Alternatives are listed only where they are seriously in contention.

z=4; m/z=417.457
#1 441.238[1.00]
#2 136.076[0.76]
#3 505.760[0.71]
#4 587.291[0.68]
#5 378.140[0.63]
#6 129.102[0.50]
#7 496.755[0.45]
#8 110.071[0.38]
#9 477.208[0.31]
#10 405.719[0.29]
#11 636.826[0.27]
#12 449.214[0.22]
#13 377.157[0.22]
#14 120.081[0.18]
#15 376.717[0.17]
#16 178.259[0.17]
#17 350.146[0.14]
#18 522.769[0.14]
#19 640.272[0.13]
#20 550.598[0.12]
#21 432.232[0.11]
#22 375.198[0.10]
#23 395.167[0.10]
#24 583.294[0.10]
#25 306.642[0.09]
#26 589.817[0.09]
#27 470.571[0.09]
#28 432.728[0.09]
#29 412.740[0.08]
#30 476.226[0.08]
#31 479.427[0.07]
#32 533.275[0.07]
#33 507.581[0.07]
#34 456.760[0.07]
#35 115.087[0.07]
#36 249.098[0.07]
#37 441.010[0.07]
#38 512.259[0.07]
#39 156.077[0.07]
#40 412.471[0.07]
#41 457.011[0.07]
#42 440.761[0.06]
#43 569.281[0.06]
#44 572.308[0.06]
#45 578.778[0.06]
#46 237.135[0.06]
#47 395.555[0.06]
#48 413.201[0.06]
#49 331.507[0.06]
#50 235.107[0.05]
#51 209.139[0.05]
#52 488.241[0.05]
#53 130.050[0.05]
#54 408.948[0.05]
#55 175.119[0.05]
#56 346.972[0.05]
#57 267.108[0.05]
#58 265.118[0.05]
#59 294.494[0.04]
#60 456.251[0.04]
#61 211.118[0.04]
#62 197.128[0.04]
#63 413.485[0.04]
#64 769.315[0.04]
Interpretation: QEHVYEAARAHARE [0.99]
Molecular formula: C70H107N25O23; Matched intensity: 69%; Cleavages seen: 9 of 13; Source protein: V-set and immunoglobulin domain-containing protein 4 (VSIG4, Q9Y279); Species: Homo sapiens; Precursor neutral mass: 1665.799 Da
Assignments: 110.071 Imm-H; 130.050 y1-18; 136.076 Imm-Y; 209.139 internal HV-28; 237.135 internal HV; 249.098 internal EH-18; 267.108 internal EH; 294.494 y8(3+); 375.198 y3; 377.157 b3-18; 378.140 b3-17; 395.167 b3; 405.719 y7(2+); 413.201 precursor-17(4+); 432.232 y8-18(2+); 432.728 y8-17(2+); 441.238 y8(2+); 470.571 y12(3+); 476.226 b4-18; 477.208 b4-17; 496.755 y9-18(2+); 505.760 y9(2+); 512.259 y4; 569.281 b10-18(2+); 578.778 y10-17(2+); 583.294 y5; 587.291 y10(2+); 636.826 y11(2+); 640.272 b5-17; 769.315 b6-17

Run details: This sample is of Homo sapiens origin. Immunopeptidomics atlas of medulloblastoma: HLA class I and class II peptides were immunoprecipitated from tumors of patients and sequenced by LC-MS/MS to find tumor-associated antigens, compared against a benign immunopeptidome database and integrated with transcriptomic and epigenetic data. Each tumor gives HLA class I and, for some, class II eluates, often with repeated injections. Experimental condition: material: brain tumor tissue; clinical group: medulloblastoma; extract: HLA class II immunoprecipitation (Tü39 and L243). Undigested sample; no protease applied. The instrument in this experiment was Orbitrap Fusion Lumos; ions were fragmented by HCD.